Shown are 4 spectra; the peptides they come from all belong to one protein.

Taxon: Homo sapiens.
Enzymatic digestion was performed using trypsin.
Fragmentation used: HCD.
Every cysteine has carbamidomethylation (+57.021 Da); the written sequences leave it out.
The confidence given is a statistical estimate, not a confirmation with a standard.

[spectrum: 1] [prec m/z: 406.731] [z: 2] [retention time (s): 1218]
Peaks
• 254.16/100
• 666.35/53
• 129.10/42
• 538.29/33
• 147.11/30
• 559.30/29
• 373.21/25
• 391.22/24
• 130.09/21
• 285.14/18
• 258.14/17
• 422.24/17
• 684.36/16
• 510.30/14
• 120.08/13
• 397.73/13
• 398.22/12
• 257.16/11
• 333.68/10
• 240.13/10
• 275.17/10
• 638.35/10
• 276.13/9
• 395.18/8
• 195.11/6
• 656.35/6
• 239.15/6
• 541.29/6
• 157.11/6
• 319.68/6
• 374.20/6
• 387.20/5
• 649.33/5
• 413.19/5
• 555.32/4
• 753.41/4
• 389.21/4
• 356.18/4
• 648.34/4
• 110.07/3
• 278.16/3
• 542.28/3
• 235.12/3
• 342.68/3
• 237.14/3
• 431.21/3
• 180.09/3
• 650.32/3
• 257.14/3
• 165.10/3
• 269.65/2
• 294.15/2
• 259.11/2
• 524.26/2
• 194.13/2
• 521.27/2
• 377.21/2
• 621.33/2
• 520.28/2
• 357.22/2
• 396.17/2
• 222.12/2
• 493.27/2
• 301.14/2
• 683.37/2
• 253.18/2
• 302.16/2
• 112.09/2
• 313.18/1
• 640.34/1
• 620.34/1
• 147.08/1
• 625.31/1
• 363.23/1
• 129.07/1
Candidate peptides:
1) RPHFQK: secure
Peak annotations:
- Imm-H, 110.07
- Imm-R-NH3, 112.09
- Imm-F, 120.08
- y1-H2O, 129.10
- y1-NH3, 130.09
- y1, 147.11
- int. PH, 235.12
- b2-NH3, 237.14
- b2, 254.16
- int. HF-CO, 257.14
- y2-H2O, 257.16
- y2-NH3, 258.14
- b4++, 269.65
- y2, 275.17
- int. FQ, 276.13
- int. HF, 285.14
- b5++, 333.68
- a3, 363.23
- b3-H2O, 373.21
- b3-NH3, 374.20
- b3, 391.22
- precursor-H2O++, 397.73
- precursor-NH3++, 398.22
- int. HFQ, 413.19
- y3, 422.24
- a4, 510.30
- b4-H2O, 520.28
- b4, 538.29
- y4-H2O, 541.29
- y4, 559.30
- a5, 638.35
- b5-H2O, 648.34
- b5-NH3, 649.33
- y5, 656.35
- b5, 666.35

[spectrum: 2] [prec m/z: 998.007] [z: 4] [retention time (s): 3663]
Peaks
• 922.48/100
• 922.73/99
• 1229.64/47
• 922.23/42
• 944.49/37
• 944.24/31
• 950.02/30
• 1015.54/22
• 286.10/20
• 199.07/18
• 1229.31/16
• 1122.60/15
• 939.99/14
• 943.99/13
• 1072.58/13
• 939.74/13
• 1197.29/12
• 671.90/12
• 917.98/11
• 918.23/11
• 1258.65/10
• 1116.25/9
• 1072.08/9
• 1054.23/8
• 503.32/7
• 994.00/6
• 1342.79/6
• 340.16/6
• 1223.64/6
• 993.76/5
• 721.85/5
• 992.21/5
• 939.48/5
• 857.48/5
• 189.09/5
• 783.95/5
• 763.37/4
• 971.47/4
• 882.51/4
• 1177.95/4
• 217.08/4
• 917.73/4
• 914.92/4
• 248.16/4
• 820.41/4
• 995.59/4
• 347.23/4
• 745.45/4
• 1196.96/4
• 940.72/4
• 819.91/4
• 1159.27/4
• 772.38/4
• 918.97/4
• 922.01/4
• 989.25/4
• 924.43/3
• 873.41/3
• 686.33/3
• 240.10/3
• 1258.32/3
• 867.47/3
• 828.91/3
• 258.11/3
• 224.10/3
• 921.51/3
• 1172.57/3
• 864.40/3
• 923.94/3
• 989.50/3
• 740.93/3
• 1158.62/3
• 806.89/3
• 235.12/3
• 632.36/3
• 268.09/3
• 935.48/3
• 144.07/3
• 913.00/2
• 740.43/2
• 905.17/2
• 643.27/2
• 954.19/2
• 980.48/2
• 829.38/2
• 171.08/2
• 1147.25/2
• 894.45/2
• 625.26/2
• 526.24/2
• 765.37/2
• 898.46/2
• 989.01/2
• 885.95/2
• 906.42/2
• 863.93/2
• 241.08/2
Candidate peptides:
1) DTSPGGQWWNFLREATIMGQFSHPHILHLEGVVTK: secure
Peak annotations:
- a2, 189.09
- b2-H2O, 199.07
- b2, 217.08
- y2, 248.16
- b3-H2O, 286.10
- int. PGGQ, 340.16
- y3, 347.23
- y5, 503.32
- int. PGGQW, 526.24
- b7-H2O, 625.26
- y6, 632.36
- b7, 643.27
- y12++, 671.90
- y13++, 740.43
- y7, 745.45
- y14++, 783.95
- b14-NH3++, 829.38
- y15++, 857.48
- b15-H2O++, 864.40
- y23+++, 867.47
- b15++, 873.41
- y8, 882.51
- y24+++, 905.17
- y16-NH3++, 913.00
- b16-H2O++, 914.92
- y16++, 921.51
- y16++ M+1, 922.01
- y32++++, 922.23
- y32++++ M+1, 922.48
- y32++++ M+2, 922.73
- b16++, 923.94
- b16++ M+1, 924.43
- y33++++, 943.99
- y33++++ M+1, 944.24
- y33++++ M+2, 944.49
- y17++, 950.02
- y25+++, 954.19
- b17-H2O++, 971.47
- b17++, 980.48
- y26+++, 992.21
- precursor-NH3++++, 993.76
- precursor-NH3++++ M+1, 994.00
- y9, 995.59
- y18++, 1015.54
- y27+++, 1054.23
- y19++, 1072.08
- y19++ M+1, 1072.58
- y28+++, 1116.25
- y20++, 1122.60
- y30+++, 1177.95
- y31+++, 1196.96
- y31+++ M+1, 1197.29
- y32+++, 1229.31
- y32+++ M+1, 1229.64
- y33+++, 1258.32
- y33+++ M+1, 1258.65
- y12, 1342.79

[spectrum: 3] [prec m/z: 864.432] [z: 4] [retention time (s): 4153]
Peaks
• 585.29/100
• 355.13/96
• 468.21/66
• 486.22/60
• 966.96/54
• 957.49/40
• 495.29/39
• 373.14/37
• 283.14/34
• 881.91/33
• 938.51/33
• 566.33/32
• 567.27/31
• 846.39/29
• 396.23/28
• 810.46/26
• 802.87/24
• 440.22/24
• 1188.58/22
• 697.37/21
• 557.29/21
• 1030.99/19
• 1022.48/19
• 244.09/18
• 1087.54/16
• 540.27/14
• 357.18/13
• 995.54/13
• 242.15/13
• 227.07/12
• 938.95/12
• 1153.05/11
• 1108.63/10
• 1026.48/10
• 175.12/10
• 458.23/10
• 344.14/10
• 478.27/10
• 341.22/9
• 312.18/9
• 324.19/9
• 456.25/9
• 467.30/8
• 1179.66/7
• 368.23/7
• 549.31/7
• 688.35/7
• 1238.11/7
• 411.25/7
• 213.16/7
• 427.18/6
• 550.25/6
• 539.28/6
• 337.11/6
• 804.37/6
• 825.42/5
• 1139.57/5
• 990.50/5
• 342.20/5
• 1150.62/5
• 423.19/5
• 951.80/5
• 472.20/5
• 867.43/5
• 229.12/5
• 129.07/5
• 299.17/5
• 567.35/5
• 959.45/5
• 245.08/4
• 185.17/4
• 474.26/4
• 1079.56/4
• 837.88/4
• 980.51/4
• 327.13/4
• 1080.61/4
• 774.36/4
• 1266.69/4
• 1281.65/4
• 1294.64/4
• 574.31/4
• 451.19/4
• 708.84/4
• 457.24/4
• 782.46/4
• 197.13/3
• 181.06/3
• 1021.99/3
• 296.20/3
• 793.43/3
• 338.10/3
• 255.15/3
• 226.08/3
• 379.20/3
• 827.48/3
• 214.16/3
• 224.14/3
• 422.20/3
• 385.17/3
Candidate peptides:
1) EDQLVPGQLVAMLQGIASGMNYLSNHNYVHR: secure
Peak annotations:
- y1, 175.12
- int. LV-CO, 185.17
- int. VP, 197.13
- int. LV, 213.16
- int. QL-CO, 214.16
- b2-H2O, 227.07
- int. QL, 242.15
- int. DQ, 244.09
- b2, 245.08
- int. PGQ, 283.14
- int. GQL, 299.17
- y2, 312.18
- int. QLV, 341.22
- b3-H2O, 355.13
- int. DQL, 357.18
- b3, 373.14
- int. PGQL, 396.23
- y3, 411.25
- int. DQLV, 456.25
- a4, 458.23
- b4-H2O, 468.21
- b4, 486.22
- int. PGQLV, 495.29
- a5, 557.29
- int. PGQLVA, 566.33
- b5-H2O, 567.27
- y4, 574.31
- b5, 585.29
- y5, 688.35
- y11++, 708.84
- y12++, 774.36
- y13++, 802.87
- y6, 825.42
- y14-NH3++, 837.88
- y14++, 846.39
- b8, 867.43
- y15++, 881.91
- y26+++, 957.49
- y17++, 966.96
- b9, 980.51
- y27+++, 990.50
- y18-H2O++, 1021.99
- y18-NH3++, 1022.48
- y8, 1026.48
- y18++, 1030.99
- b10, 1079.56
- y19++, 1087.54
- y9, 1139.57
- b11, 1150.62
- y20++, 1153.05
- y21++, 1188.58
- y22++, 1238.11
- b12, 1281.65
- y23++, 1294.64

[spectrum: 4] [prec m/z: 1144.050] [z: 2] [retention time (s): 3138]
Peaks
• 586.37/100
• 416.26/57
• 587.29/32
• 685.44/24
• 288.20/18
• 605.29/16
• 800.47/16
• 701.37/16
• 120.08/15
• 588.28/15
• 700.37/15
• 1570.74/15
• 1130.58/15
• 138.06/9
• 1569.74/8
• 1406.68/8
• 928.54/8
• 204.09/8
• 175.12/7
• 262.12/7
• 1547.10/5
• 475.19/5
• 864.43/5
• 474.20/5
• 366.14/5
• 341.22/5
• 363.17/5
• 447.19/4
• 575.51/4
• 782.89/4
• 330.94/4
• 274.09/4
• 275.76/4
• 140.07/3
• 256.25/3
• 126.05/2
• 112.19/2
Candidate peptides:
1) ETFNLLYM[Oxidation]ESDQDVGIQLR: secure
Peak annotations:
- Imm-F, 120.08
- y1, 175.12
- int. FN, 262.12
- y2, 288.20
- int. NLL, 341.22
- int. TFN, 363.17
- y3, 416.26
- b4-H2O, 474.20
- y5, 586.37
- b5-H2O, 587.29
- b5, 605.29
- y6, 685.44
- b6-H2O, 700.37
- y7, 800.47
- y10, 1130.58
- y12, 1406.68
- y13, 1569.74
- y13 M+1, 1570.74

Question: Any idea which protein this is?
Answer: Ephrin type-A receptor 1 (EPHA1, P21709).

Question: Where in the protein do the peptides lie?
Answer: ETFNLLYMESDQDVGIQLR (120-138), DTSPGGQWWNFLREATIMGQFSHPHILHLEGVVTK (660-694), EDQLVPGQLVAMLQGIASGMNYLSNHNYVHR (718-748), RPHFQK (870-875).

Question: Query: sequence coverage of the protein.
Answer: 9% coverage, from 91 of 976 residues.